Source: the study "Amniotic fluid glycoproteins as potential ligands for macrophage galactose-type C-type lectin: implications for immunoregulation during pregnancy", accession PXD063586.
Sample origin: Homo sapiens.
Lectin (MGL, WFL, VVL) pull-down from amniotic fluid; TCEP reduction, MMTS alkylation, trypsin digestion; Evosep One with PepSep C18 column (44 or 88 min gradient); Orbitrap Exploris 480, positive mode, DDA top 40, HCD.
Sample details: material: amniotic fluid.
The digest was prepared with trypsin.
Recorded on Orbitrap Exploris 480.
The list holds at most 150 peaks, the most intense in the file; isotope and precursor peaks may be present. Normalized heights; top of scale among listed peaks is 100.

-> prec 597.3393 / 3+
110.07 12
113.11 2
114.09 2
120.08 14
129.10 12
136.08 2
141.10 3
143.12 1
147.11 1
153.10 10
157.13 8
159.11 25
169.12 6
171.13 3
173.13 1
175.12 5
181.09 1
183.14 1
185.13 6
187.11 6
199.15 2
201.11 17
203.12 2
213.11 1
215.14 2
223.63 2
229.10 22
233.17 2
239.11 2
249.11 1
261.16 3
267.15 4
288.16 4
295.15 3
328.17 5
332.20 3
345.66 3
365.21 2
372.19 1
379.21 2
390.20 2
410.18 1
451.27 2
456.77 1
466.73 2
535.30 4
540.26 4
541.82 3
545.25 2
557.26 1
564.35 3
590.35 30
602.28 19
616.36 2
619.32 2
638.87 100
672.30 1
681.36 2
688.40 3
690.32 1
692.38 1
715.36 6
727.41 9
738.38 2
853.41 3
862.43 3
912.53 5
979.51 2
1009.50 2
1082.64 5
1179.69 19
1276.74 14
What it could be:
  SVPMVPPGIK(+57.02)YLYLR	90%
Elemental formula: C85H136N20O20S; Monoisotopic mass: 1788.9960 Da; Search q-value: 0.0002; Organism: Homo sapiens; Residues whose order the peaks leave open: S1-M4, G8-I9, Y13-L14
Fragment assignments: 136.08 Imm-Y | 159.11 a2 | 175.12 y1 | 201.11 int PM-CO | 229.10 int PM | 328.17 int VPM | 451.27 y3 | 456.77 y6(2+) | 541.82 y8(2+) | 564.35 y4 | 590.35 y9(2+) | 638.87 y10(2+) | 688.40 y11(2+) | 727.41 y5 | 912.53 y6 | 1082.64 y8 | 1179.69 y9 | 1276.74 y10